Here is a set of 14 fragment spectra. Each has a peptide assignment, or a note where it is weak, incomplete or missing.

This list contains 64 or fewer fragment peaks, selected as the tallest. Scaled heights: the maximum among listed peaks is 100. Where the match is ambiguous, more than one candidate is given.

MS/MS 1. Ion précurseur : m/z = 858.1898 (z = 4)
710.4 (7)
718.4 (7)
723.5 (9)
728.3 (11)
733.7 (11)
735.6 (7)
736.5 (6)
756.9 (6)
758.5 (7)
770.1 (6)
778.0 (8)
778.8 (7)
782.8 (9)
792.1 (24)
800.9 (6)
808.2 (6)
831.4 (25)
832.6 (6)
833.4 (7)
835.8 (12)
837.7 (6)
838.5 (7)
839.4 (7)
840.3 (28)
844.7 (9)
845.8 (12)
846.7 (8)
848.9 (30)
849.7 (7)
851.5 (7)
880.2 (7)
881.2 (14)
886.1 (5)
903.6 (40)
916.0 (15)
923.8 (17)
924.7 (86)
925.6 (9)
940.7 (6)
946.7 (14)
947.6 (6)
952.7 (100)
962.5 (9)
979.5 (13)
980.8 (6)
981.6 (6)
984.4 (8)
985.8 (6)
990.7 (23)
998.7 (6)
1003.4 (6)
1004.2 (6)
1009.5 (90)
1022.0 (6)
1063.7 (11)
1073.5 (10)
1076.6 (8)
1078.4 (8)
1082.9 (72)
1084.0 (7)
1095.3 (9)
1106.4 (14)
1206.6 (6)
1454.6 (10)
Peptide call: LAGYGISIQQISHTISGANVSSHTGNIELNGYK
Match probability: 95%
Formula: C149H237N43O50
Fragment ions:
710.4 (7) <y13 2+>
718.4 (7) <?>
723.5 (9) <y6>
728.3 (11) <?>
733.7 (11) <?>
735.6 (7) <?>
736.5 (6) <?>
756.9 (6) <?>
758.5 (7) <?>
770.1 (6) <?>
778.0 (8) <?>
778.8 (7) <?>
782.8 (9) <?>
792.1 (24) <b15 2+>
800.9 (6) <?>
808.2 (6) <?>
831.4 (25) <?>
832.6 (6) <?>
833.4 (7) <?>
835.8 (12) <b16 2+>
837.7 (6) <?>
838.5 (7) <?>
839.4 (7) <?>
840.3 (28) <?>
844.7 (9) <?>
845.8 (12) <?>
846.7 (8) <?>
848.9 (30) <?>
849.7 (7) <?>
851.5 (7) <?>
880.2 (7) <?>
881.2 (14) <y17 2+>
886.1 (5) <?>
903.6 (40) <b9>
916.0 (15) <?>
923.8 (17) <y26 3+>
924.7 (86) <y18 2+>
925.6 (9) <?>
940.7 (6) <?>
946.7 (14) <?>
947.6 (6) <?>
952.7 (100) <y27 3+>
962.5 (9) <?>
979.5 (13) <?>
980.8 (6) <?>
981.6 (6) <?>
984.4 (8) <?>
985.8 (6) <?>
990.7 (23) <?>
998.7 (6) <?>
1003.4 (6) <?>
1004.2 (6) <?>
1009.5 (90) <y29 3+>
1022.0 (6) <?>
1063.7 (11) <y30 3+>
1073.5 (10) <?>
1076.6 (8) <?>
1078.4 (8) <?>
1082.9 (72) <y31 3+>
1084.0 (7) <?>
1095.3 (9) <b32 3+>
1106.4 (14) <y32 3+>
1206.6 (6) <?>
1454.6 (10) <?>

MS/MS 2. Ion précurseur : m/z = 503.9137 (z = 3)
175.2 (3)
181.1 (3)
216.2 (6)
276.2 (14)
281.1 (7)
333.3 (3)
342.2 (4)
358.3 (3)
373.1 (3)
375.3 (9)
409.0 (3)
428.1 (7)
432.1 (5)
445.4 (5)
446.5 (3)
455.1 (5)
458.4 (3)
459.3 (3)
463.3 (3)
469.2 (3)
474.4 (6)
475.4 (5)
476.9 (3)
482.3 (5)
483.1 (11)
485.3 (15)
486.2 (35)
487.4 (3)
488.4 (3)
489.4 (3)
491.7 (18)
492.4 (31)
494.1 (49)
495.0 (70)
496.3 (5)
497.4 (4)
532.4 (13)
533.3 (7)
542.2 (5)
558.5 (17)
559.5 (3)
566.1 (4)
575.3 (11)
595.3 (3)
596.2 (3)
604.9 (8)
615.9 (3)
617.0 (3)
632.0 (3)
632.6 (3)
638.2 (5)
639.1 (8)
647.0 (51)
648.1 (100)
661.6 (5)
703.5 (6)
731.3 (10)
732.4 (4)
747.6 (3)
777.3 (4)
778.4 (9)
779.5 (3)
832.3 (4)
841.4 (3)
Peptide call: unidentified

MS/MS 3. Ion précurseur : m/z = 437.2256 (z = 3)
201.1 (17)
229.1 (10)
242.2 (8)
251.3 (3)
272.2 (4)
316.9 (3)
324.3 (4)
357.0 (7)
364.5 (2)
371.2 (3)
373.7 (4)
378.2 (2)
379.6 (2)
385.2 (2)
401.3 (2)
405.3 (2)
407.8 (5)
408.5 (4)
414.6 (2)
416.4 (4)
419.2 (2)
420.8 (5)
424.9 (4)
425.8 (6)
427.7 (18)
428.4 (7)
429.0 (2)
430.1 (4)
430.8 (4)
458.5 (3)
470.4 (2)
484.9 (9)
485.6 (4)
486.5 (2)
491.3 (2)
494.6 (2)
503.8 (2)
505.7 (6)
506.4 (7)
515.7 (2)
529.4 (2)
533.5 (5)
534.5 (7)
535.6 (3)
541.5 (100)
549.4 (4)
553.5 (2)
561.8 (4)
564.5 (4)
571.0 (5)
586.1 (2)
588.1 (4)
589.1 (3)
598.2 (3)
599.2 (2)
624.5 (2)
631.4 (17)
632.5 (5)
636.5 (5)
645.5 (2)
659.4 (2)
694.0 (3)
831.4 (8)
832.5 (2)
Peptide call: unassigned

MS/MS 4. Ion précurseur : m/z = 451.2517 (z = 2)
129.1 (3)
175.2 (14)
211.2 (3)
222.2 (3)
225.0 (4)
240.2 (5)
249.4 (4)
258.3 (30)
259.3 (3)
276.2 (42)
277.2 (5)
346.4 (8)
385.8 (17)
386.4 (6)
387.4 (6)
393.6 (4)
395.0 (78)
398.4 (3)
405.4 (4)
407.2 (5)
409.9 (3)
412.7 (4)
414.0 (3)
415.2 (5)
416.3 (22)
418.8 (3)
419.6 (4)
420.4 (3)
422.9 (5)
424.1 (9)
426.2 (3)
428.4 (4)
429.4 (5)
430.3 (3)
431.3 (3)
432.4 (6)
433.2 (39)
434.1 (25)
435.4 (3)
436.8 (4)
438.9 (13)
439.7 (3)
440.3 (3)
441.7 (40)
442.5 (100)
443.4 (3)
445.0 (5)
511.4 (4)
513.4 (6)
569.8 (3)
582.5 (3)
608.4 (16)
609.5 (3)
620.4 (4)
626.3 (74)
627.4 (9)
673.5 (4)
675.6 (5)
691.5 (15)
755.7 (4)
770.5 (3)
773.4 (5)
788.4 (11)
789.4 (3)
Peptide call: IPATKDEK
Match probability: 80%
Fragment ions:
129.1 (3) <y1-H2O>
175.2 (14) <?>
211.2 (3) <b2>
222.2 (3) <?>
225.0 (4) <?>
240.2 (5) <?>
249.4 (4) <?>
258.3 (30) <y2-H2O>
259.3 (3) <?>
276.2 (42) <y2>
277.2 (5) <?>
346.4 (8) <y6 2+>
385.8 (17) <y7-H2O 2+>
386.4 (6) <?>
387.4 (6) <?>
393.6 (4) <?>
395.0 (78) <y7 2+>
398.4 (3) <?>
405.4 (4) <?>
407.2 (5) <?>
409.9 (3) <?>
412.7 (4) <?>
414.0 (3) <?>
415.2 (5) <?>
416.3 (22) <?>
418.8 (3) <?>
419.6 (4) <?>
420.4 (3) <?>
422.9 (5) <?>
424.1 (9) <?>
426.2 (3) <?>
428.4 (4) <?>
429.4 (5) <?>
430.3 (3) <?>
431.3 (3) <?>
432.4 (6) <?>
433.2 (39) <?>
434.1 (25) <?>
435.4 (3) <?>
436.8 (4) <?>
438.9 (13) <?>
439.7 (3) <?>
440.3 (3) <?>
441.7 (40) <?>
442.5 (100) <parent-H2O 2+>
443.4 (3) <?>
445.0 (5) <?>
511.4 (4) <b5>
513.4 (6) <?>
569.8 (3) <?>
582.5 (3) <?>
608.4 (16) <b6-H2O>
609.5 (3) <b6-H2O iso1>
620.4 (4) <y5>
626.3 (74) <b6>
627.4 (9) <b6 iso1>
673.5 (4) <y6-H2O>
675.6 (5) <?>
691.5 (15) <y6>
755.7 (4) <?>
770.5 (3) <y7-H2O>
773.4 (5) <?>
788.4 (11) <y7>
789.4 (3) <y7 iso1>

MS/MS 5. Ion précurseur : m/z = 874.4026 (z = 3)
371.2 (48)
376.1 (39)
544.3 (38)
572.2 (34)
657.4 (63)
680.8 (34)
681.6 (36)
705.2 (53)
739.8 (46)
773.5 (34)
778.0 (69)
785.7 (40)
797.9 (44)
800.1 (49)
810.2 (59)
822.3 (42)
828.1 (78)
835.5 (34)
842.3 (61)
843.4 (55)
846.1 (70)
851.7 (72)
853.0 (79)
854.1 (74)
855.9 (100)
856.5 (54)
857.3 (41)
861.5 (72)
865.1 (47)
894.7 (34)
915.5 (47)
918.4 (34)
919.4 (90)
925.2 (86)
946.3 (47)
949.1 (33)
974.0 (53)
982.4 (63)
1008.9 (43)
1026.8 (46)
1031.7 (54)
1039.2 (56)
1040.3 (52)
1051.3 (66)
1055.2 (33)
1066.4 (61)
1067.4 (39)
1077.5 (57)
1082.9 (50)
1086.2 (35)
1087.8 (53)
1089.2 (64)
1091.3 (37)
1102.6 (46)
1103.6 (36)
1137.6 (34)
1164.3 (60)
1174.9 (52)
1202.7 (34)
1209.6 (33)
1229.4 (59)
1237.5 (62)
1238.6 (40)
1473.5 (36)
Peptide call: no reliable match

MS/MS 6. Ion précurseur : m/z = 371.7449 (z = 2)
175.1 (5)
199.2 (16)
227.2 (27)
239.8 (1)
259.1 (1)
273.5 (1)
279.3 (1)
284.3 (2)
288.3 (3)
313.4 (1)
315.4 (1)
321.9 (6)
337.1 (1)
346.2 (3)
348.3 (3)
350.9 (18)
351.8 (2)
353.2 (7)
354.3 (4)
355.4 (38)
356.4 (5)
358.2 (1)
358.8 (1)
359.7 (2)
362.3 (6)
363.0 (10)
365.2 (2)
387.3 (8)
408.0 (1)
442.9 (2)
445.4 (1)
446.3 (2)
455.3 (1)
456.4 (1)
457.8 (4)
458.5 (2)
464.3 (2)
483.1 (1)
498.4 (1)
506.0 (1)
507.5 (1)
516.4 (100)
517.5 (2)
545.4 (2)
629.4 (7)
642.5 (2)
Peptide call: unidentified

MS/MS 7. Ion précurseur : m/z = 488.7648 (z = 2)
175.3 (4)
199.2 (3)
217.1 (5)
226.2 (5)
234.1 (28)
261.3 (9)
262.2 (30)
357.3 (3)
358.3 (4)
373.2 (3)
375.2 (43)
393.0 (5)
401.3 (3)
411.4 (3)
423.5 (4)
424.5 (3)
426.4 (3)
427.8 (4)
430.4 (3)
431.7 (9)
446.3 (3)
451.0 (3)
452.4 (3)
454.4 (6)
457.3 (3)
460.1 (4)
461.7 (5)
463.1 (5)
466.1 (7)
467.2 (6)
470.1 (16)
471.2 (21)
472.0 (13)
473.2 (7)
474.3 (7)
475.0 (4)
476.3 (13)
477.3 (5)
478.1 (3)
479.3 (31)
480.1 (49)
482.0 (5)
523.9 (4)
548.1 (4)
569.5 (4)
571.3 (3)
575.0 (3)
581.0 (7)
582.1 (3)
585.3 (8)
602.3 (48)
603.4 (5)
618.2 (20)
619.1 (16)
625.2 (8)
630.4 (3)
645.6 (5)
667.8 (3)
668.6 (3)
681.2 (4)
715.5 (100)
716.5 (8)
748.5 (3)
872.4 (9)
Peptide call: NFINLNNK
Match probability: 55%
Fragment ions:
175.3 (4) <?>
199.2 (3) <?>
217.1 (5) <?>
226.2 (5) <?>
234.1 (28) <a2>
261.3 (9) <y2>
262.2 (30) <b2>
357.3 (3) <?>
358.3 (4) <?>
373.2 (3) <?>
375.2 (43) <y3 or b3>
393.0 (5) <?>
401.3 (3) <?>
411.4 (3) <?>
423.5 (4) <?>
424.5 (3) <?>
426.4 (3) <?>
427.8 (4) <?>
430.4 (3) <?>
431.7 (9) <y7 2+>
446.3 (3) <?>
451.0 (3) <?>
452.4 (3) <?>
454.4 (6) <?>
457.3 (3) <?>
460.1 (4) <?>
461.7 (5) <?>
463.1 (5) <?>
466.1 (7) <?>
467.2 (6) <?>
470.1 (16) <?>
471.2 (21) <b4-H2O or y4-NH3>
472.0 (13) <?>
473.2 (7) <?>
474.3 (7) <?>
475.0 (4) <?>
476.3 (13) <?>
477.3 (5) <?>
478.1 (3) <?>
479.3 (31) <?>
480.1 (49) <parent-H2O 2+>
482.0 (5) <?>
523.9 (4) <?>
548.1 (4) <?>
569.5 (4) <?>
571.3 (3) <?>
575.0 (3) <?>
581.0 (7) <?>
582.1 (3) <?>
585.3 (8) <?>
602.3 (48) <y5>
603.4 (5) <y5 iso1>
618.2 (20) <?>
619.1 (16) <?>
625.2 (8) <?>
630.4 (3) <?>
645.6 (5) <?>
667.8 (3) <?>
668.6 (3) <?>
681.2 (4) <?>
715.5 (100) <y6>
716.5 (8) <?>
748.5 (3) <?>
872.4 (9) <?>

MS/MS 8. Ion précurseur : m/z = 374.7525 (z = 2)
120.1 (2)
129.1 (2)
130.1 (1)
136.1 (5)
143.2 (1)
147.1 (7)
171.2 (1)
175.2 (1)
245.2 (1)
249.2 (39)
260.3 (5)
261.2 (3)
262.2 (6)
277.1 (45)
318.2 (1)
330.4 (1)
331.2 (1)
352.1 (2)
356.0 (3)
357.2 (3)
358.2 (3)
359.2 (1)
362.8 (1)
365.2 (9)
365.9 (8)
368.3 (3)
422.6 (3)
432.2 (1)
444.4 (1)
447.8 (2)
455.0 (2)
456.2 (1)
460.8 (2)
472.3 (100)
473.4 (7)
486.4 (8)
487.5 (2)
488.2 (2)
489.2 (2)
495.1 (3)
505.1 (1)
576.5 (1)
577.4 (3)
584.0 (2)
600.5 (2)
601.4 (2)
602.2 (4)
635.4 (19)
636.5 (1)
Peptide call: not identified

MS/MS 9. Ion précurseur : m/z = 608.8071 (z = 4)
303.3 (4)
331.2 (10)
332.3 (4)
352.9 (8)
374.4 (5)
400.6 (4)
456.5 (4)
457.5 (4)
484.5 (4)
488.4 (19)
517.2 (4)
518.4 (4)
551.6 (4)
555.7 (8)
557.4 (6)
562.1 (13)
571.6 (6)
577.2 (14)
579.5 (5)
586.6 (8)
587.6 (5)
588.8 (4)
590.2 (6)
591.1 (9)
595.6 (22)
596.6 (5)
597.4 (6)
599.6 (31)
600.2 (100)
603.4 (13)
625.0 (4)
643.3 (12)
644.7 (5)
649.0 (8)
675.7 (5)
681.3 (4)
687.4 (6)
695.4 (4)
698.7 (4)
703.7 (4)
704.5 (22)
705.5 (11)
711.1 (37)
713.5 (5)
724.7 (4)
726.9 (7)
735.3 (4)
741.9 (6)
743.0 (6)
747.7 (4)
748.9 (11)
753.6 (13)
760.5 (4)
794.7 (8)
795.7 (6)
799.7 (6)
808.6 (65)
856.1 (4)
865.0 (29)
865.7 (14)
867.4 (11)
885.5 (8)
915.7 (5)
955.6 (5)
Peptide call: GIISEDKSHSILDGYLTDNAQR
Match probability: 98%
Formula: C103H166N30O38
Fragment ions:
303.3 (4) <y2>
331.2 (10) <?>
332.3 (4) <?>
352.9 (8) <y6 2+>
374.4 (5) <y3>
400.6 (4) <?>
456.5 (4) <?>
457.5 (4) <?>
484.5 (4) <?>
488.4 (19) <y4>
517.2 (4) <?>
518.4 (4) <?>
551.6 (4) <?>
555.7 (8) <?>
557.4 (6) <?>
562.1 (13) <?>
571.6 (6) <?>
577.2 (14) <b16 3+ or y10 2+>
579.5 (5) <?>
586.6 (8) <?>
587.6 (5) <?>
588.8 (4) <?>
590.2 (6) <?>
591.1 (9) <?>
595.6 (22) <?>
596.6 (5) <?>
597.4 (6) <b6-H2O>
599.6 (31) <?>
600.2 (100) <?>
603.4 (13) <y5>
625.0 (4) <?>
643.3 (12) <?>
644.7 (5) <?>
649.0 (8) <?>
675.7 (5) <?>
681.3 (4) <?>
687.4 (6) <?>
695.4 (4) <?>
698.7 (4) <?>
703.7 (4) <?>
704.5 (22) <y6>
705.5 (11) <y6 iso1>
711.1 (37) <b20 3+>
713.5 (5) <?>
724.7 (4) <?>
726.9 (7) <?>
735.3 (4) <?>
741.9 (6) <?>
743.0 (6) <?>
747.7 (4) <?>
748.9 (11) <?>
753.6 (13) <b21 3+>
760.5 (4) <?>
794.7 (8) <?>
795.7 (6) <?>
799.7 (6) <?>
808.6 (65) <b15 2+>
856.1 (4) <?>
865.0 (29) <b16 2+>
865.7 (14) <?>
867.4 (11) <?>
885.5 (8) <?>
915.7 (5) <b17 2+>
955.6 (5) <?>

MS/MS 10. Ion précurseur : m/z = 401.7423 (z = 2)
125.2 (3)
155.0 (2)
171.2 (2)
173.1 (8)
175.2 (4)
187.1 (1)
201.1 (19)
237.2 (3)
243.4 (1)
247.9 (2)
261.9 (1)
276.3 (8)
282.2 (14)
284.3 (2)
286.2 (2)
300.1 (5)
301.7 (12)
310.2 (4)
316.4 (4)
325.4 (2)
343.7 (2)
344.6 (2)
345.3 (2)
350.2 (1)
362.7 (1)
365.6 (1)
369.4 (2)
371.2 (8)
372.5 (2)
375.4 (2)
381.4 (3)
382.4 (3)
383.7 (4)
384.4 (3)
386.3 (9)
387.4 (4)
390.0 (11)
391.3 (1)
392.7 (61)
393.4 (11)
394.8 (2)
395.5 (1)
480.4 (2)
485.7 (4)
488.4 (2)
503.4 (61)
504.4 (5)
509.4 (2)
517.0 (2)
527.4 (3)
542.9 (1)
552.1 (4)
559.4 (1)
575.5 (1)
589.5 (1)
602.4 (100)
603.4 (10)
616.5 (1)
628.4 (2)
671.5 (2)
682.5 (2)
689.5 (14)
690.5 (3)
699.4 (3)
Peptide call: LSVVQTR
Match probability: 80%
Fragment ions:
125.2 (3) <?>
155.0 (2) <?>
171.2 (2) <?>
173.1 (8) <a2>
175.2 (4) <y1>
187.1 (1) <?>
201.1 (19) <b2>
237.2 (3) <?>
243.4 (1) <?>
247.9 (2) <?>
261.9 (1) <?>
276.3 (8) <y2>
282.2 (14) <b3-H2O>
284.3 (2) <?>
286.2 (2) <?>
300.1 (5) <b3>
301.7 (12) <y5 2+>
310.2 (4) <?>
316.4 (4) <?>
325.4 (2) <?>
343.7 (2) <?>
344.6 (2) <?>
345.3 (2) <?>
350.2 (1) <?>
362.7 (1) <?>
365.6 (1) <?>
369.4 (2) <?>
371.2 (8) <?>
372.5 (2) <?>
375.4 (2) <?>
381.4 (3) <b4-H2O>
382.4 (3) <?>
383.7 (4) <?>
384.4 (3) <?>
386.3 (9) <y3-H2O>
387.4 (4) <?>
390.0 (11) <?>
391.3 (1) <?>
392.7 (61) <parent-H2O 2+>
393.4 (11) <?>
394.8 (2) <?>
395.5 (1) <?>
480.4 (2) <?>
485.7 (4) <?>
488.4 (2) <?>
503.4 (61) <y4>
504.4 (5) <y4 iso1>
509.4 (2) <?>
517.0 (2) <?>
527.4 (3) <b5>
542.9 (1) <?>
552.1 (4) <?>
559.4 (1) <?>
575.5 (1) <?>
589.5 (1) <?>
602.4 (100) <y5>
603.4 (10) <y5 iso1>
616.5 (1) <?>
628.4 (2) <?>
671.5 (2) <?>
682.5 (2) <?>
689.5 (14) <y6>
690.5 (3) <y6 iso1>
699.4 (3) <?>

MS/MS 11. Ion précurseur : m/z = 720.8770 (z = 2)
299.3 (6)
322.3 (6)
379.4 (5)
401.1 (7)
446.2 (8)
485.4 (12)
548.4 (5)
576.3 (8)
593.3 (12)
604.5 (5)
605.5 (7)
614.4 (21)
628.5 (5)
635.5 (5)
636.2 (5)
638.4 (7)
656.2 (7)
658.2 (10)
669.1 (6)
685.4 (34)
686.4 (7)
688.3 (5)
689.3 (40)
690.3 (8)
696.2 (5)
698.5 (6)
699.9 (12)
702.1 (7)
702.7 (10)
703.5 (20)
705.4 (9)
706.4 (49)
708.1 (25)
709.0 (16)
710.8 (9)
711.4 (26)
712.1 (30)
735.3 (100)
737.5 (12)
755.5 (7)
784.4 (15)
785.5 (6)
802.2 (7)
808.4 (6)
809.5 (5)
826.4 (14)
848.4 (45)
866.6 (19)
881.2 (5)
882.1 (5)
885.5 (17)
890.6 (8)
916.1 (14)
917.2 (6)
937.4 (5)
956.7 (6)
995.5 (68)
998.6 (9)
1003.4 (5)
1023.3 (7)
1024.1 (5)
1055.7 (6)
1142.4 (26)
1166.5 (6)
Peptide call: ANLFFLPEAYQK
Match probability: 99%
Formula: C70H101N15O18
Fragment ions:
299.3 (6) <?>
322.3 (6) <?>
379.4 (5) <?>
401.1 (7) <?>
446.2 (8) <b4>
485.4 (12) <?>
548.4 (5) <?>
576.3 (8) <b5-NH3>
593.3 (12) <b5>
604.5 (5) <?>
605.5 (7) <?>
614.4 (21) <?>
628.5 (5) <y10 2+>
635.5 (5) <?>
636.2 (5) <?>
638.4 (7) <y5>
656.2 (7) <?>
658.2 (10) <?>
669.1 (6) <?>
685.4 (34) <y11 2+>
686.4 (7) <?>
688.3 (5) <b6-H2O>
689.3 (40) <b6-NH3>
690.3 (8) <b6-NH3 iso1>
696.2 (5) <?>
698.5 (6) <?>
699.9 (12) <?>
702.1 (7) <?>
702.7 (10) <?>
703.5 (20) <?>
705.4 (9) <?>
706.4 (49) <b6>
708.1 (25) <?>
709.0 (16) <?>
710.8 (9) <?>
711.4 (26) <?>
712.1 (30) <parent-H2O 2+>
735.3 (100) <y6>
737.5 (12) <?>
755.5 (7) <?>
784.4 (15) <?>
785.5 (6) <?>
802.2 (7) <?>
808.4 (6) <?>
809.5 (5) <?>
826.4 (14) <?>
848.4 (45) <y7>
866.6 (19) <?>
881.2 (5) <?>
882.1 (5) <?>
885.5 (17) <?>
890.6 (8) <?>
916.1 (14) <?>
917.2 (6) <?>
937.4 (5) <?>
956.7 (6) <?>
995.5 (68) <y8>
998.6 (9) <?>
1003.4 (5) <b9>
1023.3 (7) <?>
1024.1 (5) <?>
1055.7 (6) <?>
1142.4 (26) <?>
1166.5 (6) <b10>

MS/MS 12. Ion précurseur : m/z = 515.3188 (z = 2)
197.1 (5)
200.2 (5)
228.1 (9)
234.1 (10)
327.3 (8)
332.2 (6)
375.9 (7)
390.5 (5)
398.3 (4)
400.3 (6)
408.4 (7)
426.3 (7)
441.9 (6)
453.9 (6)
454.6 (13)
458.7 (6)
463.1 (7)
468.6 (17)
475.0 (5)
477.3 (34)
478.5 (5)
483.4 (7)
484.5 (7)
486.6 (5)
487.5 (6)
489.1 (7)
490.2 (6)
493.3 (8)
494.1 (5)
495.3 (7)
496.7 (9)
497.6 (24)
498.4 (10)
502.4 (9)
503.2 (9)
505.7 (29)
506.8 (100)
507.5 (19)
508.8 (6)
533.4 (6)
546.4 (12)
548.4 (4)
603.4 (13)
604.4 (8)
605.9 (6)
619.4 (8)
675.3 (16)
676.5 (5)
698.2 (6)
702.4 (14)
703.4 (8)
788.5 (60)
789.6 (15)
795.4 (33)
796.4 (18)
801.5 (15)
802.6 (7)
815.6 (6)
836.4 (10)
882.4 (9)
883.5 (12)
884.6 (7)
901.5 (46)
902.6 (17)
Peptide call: no reliable match

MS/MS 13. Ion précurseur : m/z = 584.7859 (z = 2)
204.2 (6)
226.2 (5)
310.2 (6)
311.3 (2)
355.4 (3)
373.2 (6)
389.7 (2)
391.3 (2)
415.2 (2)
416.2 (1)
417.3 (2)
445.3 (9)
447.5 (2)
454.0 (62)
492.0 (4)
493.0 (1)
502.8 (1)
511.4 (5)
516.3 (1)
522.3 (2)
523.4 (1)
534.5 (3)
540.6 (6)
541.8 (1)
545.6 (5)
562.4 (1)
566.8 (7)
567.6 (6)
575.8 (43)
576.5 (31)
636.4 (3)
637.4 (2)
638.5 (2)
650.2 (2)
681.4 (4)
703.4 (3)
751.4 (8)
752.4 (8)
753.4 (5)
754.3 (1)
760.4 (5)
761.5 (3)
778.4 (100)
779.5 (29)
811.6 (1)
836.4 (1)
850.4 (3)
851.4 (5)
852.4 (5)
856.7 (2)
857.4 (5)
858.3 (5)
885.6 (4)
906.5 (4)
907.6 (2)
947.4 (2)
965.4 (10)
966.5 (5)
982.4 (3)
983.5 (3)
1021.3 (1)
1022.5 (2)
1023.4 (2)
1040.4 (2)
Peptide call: none found

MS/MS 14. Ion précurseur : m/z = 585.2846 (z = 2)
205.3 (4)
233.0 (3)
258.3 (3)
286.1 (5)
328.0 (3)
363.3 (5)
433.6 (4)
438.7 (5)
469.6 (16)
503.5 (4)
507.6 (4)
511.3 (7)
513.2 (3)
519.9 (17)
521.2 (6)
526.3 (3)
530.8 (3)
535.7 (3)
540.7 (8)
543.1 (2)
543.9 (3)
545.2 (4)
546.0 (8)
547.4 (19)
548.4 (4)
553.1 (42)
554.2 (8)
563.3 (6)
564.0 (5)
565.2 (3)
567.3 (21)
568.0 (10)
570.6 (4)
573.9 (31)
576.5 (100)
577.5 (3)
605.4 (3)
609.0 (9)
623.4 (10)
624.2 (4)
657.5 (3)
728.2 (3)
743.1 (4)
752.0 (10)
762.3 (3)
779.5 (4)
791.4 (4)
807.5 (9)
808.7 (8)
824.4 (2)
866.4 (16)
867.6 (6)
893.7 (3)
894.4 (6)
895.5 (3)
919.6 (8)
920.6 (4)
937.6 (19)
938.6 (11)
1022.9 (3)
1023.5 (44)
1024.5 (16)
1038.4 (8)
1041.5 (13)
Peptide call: MTASRPYSEK
Match probability: 99%
Formula: C49H80N14O17S
Fragment ions:
205.3 (4) <a2>
233.0 (3) <?>
258.3 (3) <?>
286.1 (5) <b3-H2O>
328.0 (3) <?>
363.3 (5) <?>
433.6 (4) <?>
438.7 (5) <?>
469.6 (16) <y8 2+>
503.5 (4) <?>
507.6 (4) <?>
511.3 (7) <?>
513.2 (3) <?>
519.9 (17) <y9 2+>
521.2 (6) <?>
526.3 (3) <y4>
530.8 (3) <?>
535.7 (3) <?>
540.7 (8) <?>
543.1 (2) <?>
543.9 (3) <?>
545.2 (4) <?>
546.0 (8) <?>
547.4 (19) <b5>
548.4 (4) <b5 iso1>
553.1 (42) <?>
554.2 (8) <?>
563.3 (6) <?>
564.0 (5) <?>
565.2 (3) <?>
567.3 (21) <?>
568.0 (10) <?>
570.6 (4) <?>
573.9 (31) <?>
576.5 (100) <parent-H2O 2+>
577.5 (3) <?>
605.4 (3) <y5-H2O>
609.0 (9) <?>
623.4 (10) <y5>
624.2 (4) <y5 iso1>
657.5 (3) <?>
728.2 (3) <?>
743.1 (4) <?>
752.0 (10) <?>
762.3 (3) <?>
779.5 (4) <y6>
791.4 (4) <?>
807.5 (9) <b7>
808.7 (8) <?>
824.4 (2) <?>
866.4 (16) <y7>
867.6 (6) <y7 iso1>
893.7 (3) <?>
894.4 (6) <b8>
895.5 (3) <b8 iso1>
919.6 (8) <y8-H2O>
920.6 (4) <y8-H2O iso1>
937.6 (19) <y8>
938.6 (11) <y8 iso1>
1022.9 (3) <?>
1023.5 (44) <b9>
1024.5 (16) <b9 iso1>
1038.4 (8) <?>
1041.5 (13) <?>

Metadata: The study covers Bathymodiolus thermophilus and Bathymodiolus azoricus. Protein cleavage by trypsin. Fragment tolerance: 0.5 m/z.